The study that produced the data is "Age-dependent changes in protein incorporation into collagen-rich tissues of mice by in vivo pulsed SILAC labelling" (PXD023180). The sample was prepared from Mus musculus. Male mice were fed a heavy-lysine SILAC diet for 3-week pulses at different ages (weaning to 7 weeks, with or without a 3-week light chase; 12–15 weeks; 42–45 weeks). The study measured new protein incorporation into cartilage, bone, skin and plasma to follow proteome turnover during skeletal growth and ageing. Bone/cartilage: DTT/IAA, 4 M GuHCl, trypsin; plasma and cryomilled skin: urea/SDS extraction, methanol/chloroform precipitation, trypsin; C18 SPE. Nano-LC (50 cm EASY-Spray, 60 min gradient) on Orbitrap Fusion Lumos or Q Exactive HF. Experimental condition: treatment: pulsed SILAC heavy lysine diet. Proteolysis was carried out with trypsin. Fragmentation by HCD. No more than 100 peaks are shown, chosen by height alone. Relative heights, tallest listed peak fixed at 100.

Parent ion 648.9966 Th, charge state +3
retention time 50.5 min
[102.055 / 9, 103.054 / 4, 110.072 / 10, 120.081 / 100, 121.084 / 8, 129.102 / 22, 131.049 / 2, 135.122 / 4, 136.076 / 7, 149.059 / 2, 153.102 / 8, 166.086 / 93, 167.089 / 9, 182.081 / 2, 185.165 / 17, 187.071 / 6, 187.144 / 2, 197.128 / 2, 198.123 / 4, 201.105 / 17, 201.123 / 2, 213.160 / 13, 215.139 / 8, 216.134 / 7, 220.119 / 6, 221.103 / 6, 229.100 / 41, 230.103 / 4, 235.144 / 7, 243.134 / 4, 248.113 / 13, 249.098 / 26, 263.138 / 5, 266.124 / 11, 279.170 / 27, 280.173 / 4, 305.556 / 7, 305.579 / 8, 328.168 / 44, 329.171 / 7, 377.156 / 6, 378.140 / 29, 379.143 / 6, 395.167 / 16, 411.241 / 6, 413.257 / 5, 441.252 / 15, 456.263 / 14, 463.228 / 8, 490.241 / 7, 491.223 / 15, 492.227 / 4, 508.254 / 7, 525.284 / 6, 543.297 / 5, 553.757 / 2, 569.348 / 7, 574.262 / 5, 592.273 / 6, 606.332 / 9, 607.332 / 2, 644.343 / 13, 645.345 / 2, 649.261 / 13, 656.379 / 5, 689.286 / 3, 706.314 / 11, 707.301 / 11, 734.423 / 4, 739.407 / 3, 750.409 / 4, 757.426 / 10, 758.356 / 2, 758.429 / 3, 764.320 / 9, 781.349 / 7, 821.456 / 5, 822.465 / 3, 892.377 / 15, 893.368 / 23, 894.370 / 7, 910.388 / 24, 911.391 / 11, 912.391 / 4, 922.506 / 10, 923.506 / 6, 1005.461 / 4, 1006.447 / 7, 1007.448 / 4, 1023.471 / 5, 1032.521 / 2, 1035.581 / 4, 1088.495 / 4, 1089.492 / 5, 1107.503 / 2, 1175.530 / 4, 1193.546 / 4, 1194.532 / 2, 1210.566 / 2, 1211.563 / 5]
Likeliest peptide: QHEITDGEITSKPMVLF
Conf.: 99%
Molecular formula: C86H137N21O28S; Monoisotopic mass: 1943.9663 Da; Precursor mass error: +0.9 ppm; Intensity explained: 79%; Cleavages seen: 11 of 16; Termini: one end was not made by the enzyme; Stretches of unproven order: Q1-H2, T5-G7, P13-V15
Assigned peaks: 102.055: imm E, 110.072: imm H, 120.081: imm F, 121.084: imm F iso1, 166.086: y1, 167.089: y1 iso1, 185.165: int(VL-CO), 187.071: int(GE), 187.144: int(IT-CO), 197.128: int(IT-H2O), 198.123: int(SK-H2O), 201.105: int(PM-CO), 213.160: int(VL), 215.139: int(IT), 216.134: int(SK), 229.100: int(PM), 230.103: int(PM) iso1, 243.134: int(EI), 248.113: b2-H2O, 249.098: b2-NH3, 266.124: b2, 279.170: y2, 280.173: y2 iso1, 328.168: int(PMV), 329.171: int(PMV) iso1, 377.156: b3-H2O, 378.140: b3-NH3, 379.143: b3-NH3 iso1, 395.167: b3, 441.252: int(PMVL), 456.263: int(KPMV), 490.241: b4-H2O, 491.223: b4-NH3, 492.227: b4-NH3 iso1, 508.254: b4, 553.757: b10-H2O(2+), 592.273: b5-NH3, 606.332: y5, 607.332: y5 iso1, 706.314: b6-H2O, 707.301: b6-NH3, 734.423: y6, 764.320: b7-NH3, 781.349: b7, 821.456: y7, 822.465: y7 iso1, 892.377: b8-H2O, 893.368: b8-NH3, 894.370: b8-NH3 iso1, 910.388: b8, 911.391: b8 iso1, 912.391: b8 iso2, 922.506: y8, 923.506: y8 iso1, 1005.461: b9-H2O, 1006.447: b9-NH3, 1007.448: b9-NH3 iso1, 1023.471: b9, 1035.581: y9, 1107.503: b10-NH3, 1193.546: b11-H2O, 1194.532: b11-NH3, 1211.563: b11